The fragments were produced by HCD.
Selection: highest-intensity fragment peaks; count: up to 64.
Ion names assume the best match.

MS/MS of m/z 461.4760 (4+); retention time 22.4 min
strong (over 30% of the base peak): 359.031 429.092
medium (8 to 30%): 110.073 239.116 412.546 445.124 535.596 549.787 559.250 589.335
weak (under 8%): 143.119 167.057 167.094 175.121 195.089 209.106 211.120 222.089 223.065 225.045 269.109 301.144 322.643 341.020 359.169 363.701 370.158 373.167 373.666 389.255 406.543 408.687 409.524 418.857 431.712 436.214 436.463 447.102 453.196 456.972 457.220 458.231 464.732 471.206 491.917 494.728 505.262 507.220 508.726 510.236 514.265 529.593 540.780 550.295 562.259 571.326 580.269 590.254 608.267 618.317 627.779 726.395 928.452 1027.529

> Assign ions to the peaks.
y1 175.12, y3 389.26, y5 589.34, y6 726.40, y6 2+ 363.70, y8 928.45, y8 2+ 464.73, y9 1027.53, y9 2+ 514.27, y10 2+ 549.79, y11 2+ 618.32, y11 3+ 412.55, y12 3+ 458.23, y13 3+ 491.92, y14 3+ 535.60, y15 4+ 436.21, b2 239.12, b3 370.16, b4 471.21, b5 608.27, b6 2+ 373.17, b7 2+ 408.69, b10 2+ 559.25, b11 2+ 627.78, b11 3+ 418.86, y5-H2O 571.33, y9-H2O 2+ 505.26, y10-H2O 2+ 540.78, b4-H2O 453.20, b5-H2O 590.25, a2 211.12, a5 580.27, prec-H2O 4+ 456.97, prec-NH3 4+ 457.22, int HMTH 507.22, imm. H 110.07, y15 4+ 13C 436.46

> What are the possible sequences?
THMTHHAVSDHEATLR (confidence 0.99)